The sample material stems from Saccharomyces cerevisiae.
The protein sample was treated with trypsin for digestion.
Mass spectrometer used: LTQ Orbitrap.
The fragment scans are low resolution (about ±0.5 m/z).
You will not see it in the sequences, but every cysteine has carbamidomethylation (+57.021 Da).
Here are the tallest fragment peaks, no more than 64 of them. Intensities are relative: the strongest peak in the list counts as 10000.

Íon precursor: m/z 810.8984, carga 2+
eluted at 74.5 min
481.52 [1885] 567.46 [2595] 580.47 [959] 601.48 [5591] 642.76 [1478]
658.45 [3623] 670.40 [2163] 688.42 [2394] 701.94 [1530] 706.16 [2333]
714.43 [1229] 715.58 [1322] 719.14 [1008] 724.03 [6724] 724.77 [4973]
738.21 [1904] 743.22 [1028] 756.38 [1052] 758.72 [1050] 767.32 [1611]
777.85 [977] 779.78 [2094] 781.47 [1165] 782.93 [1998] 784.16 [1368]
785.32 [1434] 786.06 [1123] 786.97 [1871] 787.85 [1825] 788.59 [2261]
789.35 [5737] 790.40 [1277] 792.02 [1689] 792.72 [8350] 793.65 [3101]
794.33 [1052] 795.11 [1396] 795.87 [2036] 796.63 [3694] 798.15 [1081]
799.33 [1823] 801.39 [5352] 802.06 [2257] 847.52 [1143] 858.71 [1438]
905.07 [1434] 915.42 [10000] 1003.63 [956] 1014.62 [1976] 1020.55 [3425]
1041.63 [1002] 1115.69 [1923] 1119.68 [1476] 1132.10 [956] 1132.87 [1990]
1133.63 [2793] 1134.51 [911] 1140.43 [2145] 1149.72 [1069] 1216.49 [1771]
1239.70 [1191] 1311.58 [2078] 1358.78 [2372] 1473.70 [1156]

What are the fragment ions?
580.47 y5; 743.22 y6; 915.42 y8; 1216.49 y11; 706.16 b7; 1140.43 b11; 1311.58 b13; 688.42 b7-H2O; 802.06 precursor-H2O²⁺

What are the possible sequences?
GAYITTVGDYVGNYK 0.99

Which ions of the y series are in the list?
y5, y6, y8 and y11.

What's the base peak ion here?
m/z 915.42 represents y8, namely the last 8 residues (GDYVGNYK), charge 1+.